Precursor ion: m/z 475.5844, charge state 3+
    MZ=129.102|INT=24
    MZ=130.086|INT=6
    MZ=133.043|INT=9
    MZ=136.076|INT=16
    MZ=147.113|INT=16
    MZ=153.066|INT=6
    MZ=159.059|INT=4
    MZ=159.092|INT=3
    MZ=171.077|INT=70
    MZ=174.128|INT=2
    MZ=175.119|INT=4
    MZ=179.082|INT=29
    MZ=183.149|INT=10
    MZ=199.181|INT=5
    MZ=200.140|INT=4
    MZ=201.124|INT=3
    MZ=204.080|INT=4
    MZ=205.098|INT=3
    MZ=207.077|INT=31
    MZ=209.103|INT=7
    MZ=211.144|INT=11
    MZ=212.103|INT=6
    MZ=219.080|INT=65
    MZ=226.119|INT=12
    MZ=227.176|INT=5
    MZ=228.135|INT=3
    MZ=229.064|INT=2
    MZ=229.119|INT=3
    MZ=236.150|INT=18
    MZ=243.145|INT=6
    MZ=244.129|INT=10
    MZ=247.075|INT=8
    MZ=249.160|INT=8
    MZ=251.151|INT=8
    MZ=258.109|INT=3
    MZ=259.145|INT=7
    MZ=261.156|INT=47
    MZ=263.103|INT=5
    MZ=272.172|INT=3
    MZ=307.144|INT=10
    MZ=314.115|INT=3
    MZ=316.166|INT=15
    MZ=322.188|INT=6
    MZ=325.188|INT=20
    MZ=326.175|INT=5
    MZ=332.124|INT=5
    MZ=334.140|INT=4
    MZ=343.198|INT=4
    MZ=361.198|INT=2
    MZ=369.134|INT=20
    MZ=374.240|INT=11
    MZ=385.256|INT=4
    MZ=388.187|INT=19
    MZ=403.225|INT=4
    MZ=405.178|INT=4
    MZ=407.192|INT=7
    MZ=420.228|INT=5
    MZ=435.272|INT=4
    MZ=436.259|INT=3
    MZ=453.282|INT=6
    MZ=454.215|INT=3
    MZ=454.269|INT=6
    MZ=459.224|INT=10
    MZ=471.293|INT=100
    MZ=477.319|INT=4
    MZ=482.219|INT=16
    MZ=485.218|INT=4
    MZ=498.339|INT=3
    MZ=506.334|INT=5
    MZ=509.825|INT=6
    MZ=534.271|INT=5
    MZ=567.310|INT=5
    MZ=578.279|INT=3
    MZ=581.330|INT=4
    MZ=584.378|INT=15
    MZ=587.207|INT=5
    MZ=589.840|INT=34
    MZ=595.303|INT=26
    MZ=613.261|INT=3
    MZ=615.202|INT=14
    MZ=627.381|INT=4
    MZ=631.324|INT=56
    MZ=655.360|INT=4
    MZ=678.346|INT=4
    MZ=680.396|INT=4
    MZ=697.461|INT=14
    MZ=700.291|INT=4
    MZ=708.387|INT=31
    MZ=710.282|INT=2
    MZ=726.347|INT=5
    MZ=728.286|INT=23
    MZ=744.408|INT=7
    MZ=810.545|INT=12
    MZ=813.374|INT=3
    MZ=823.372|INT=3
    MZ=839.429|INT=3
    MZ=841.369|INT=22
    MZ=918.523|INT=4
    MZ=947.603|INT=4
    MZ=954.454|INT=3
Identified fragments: y1 at 147.11, y2 at 261.16, y3 at 374.24, y4 at 471.29, y4(2+) at 236.15, y5 at 584.38, y6 at 697.46, y7 at 810.55, y8 at 947.60, y9(2+) at 509.83, y10(2+) at 589.84, y11(2+) at 655.36, b2 at 247.08, b5 at 615.20, b6 at 728.29, b7 at 841.37, b8 at 954.45, y1-H2O at 129.10, y1-NH3 at 130.09, y2-H2O at 243.15, y2-NH3 at 244.13, y4-H2O at 453.28, y4-NH3 at 454.27, y10-NH3(2+) at 581.33, b2-H2O at 229.06, b6-H2O at 710.28, a2 at 219.08, a5 at 587.21, a6 at 700.29, a7 at 813.37, int AHL at 322.19, int PLN at 325.19, int C(+57.02)AH at 369.13, int AHLL at 435.27, int HLLI at 477.32, int C(+57.02)AHL at 482.22, imm C(cam) at 133.04
Candidate: DMC(+57.02)AHLLIPLNK [0.99]
Modified residues: carbamidomethylation on C3
Elemental formula: C62H105N17O17S2
Calculated monoisotopic mass: 1423.7316 Da
Bonds covered: 11 of 11
From protein: NADH dehydrogenase [ubiquinone] 1 beta subcomplex subunit 7 (At2g02050, Q9SKC9)
Location: 28-39
Species: Arabidopsis thaliana
Observed mass: 1423.731 Da
Residues whose order the peaks leave open: none

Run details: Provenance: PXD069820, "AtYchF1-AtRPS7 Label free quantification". In terms of species, the sample is from Arabidopsis thaliana. Conditions of this sample: material: whole seedlings; time: 11 days old. Protease used: trypsin. Mass spectrometer Orbitrap Fusion Lumos, fragmentation HCD.